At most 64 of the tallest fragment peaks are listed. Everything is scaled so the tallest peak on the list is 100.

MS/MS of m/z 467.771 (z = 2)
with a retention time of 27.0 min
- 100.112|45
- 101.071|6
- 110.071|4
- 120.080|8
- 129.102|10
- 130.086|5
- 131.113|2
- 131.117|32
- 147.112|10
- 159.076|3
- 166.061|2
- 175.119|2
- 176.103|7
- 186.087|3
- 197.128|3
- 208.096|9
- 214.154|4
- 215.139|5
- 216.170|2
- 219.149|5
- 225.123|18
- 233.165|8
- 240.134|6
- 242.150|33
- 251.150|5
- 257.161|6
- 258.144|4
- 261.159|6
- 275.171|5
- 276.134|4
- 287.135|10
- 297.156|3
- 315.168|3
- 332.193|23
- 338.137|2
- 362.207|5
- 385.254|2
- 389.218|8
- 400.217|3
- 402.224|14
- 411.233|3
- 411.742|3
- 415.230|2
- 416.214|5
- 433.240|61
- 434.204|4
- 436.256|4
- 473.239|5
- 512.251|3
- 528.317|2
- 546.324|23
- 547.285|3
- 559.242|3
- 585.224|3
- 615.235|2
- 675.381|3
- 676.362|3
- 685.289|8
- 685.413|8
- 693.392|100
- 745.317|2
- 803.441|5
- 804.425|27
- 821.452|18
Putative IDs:
#1 IQFITGQK	0.99
Monoisotopic mass: 933.5284 Da; Share of listed intensity explained: 72%; Bonds covered: 7 of 7; Source protein: Uncharacterized protein (Fjoh_2051, A5FI91); Location: 504-511; Organism: Flavobacterium johnsoniae; Measured neutral mass: 933.527 Da
Peak annotations:
- immonium Q, 101.071
- immonium F, 120.080
- y1-H2O, 129.102
- y1-NH3, 130.086
- y1, 147.112
- internal TG, 159.076
- internal GQ, 186.087
- internal IT-H2O, 197.128
- a2, 214.154
- internal IT, 215.139
- b2-NH3, 225.123
- internal FI-CO, 233.165
- b2, 242.150
- y2-H2O, 257.161
- y2-NH3, 258.144
- internal FI, 261.159
- y2, 275.171
- internal QF, 276.134
- internal TGQ, 287.135
- y3-NH3, 315.168
- y3, 332.193
- internal FIT, 362.207
- b3, 389.218
- internal ITGQ, 400.217
- y7-H2O 2+, 402.224
- y7 2+, 411.233
- y4-H2O, 415.230
- y4-NH3, 416.214
- y4, 433.240
- y5-H2O, 528.317
- y5, 546.324
- y6-H2O, 675.381
- y6-NH3, 676.362
- y6, 693.392
- y7-H2O, 803.441
- y7-NH3, 804.425
- y7, 821.452

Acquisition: organism=Flavobacterium johnsoniae UW101. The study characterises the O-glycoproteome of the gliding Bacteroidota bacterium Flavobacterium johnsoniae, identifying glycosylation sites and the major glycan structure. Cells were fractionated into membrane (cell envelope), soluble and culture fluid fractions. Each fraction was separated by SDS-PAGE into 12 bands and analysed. Conditions of this sample: strain: UW101; extract: SDS-PAGE gel bands, trypsin digest. The enzyme used for digestion was trypsin. These spectra were measured on Orbitrap Fusion Lumos.